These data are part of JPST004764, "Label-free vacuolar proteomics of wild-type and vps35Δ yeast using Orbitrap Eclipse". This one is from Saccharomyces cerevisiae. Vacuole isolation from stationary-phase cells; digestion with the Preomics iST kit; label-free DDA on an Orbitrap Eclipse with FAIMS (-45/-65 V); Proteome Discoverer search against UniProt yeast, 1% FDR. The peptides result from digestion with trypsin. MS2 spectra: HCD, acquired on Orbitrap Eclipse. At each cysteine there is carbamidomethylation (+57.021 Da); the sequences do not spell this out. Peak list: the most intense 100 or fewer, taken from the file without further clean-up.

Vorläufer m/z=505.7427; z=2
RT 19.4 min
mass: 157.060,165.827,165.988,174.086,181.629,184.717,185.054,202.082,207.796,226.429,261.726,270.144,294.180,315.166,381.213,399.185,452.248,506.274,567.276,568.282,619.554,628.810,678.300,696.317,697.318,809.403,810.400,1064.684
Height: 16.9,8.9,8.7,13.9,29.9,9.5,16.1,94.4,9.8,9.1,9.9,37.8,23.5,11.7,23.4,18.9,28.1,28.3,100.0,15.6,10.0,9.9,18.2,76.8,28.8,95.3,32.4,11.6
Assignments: a2 at 174.086 | b2-17 at 185.054 | b2 at 202.082 | y2 at 294.180 | b3 at 315.166 | y3 at 381.213 | y4 at 452.248 | y5 at 567.276 | y5 iso1 at 568.282 | y6 at 696.317 | y6 iso1 at 697.318 | y7 at 809.403 | y7 iso1 at 810.400
ID: SNLEDASFK, probability 0.99
Modifications: none; Precursor mass error: -0.8 ppm; Intensity explained: 70%; Bonds covered: 6 of 8; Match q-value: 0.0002; Protein: Vacuolar transporter chaperone 3 complex subunit 3 (VTC3, Q02725); Position in protein: 198-206; Taxon: Saccharomyces cerevisiae; Measured neutral mass: 1009.471 Da; Termini: one end was not made by the enzyme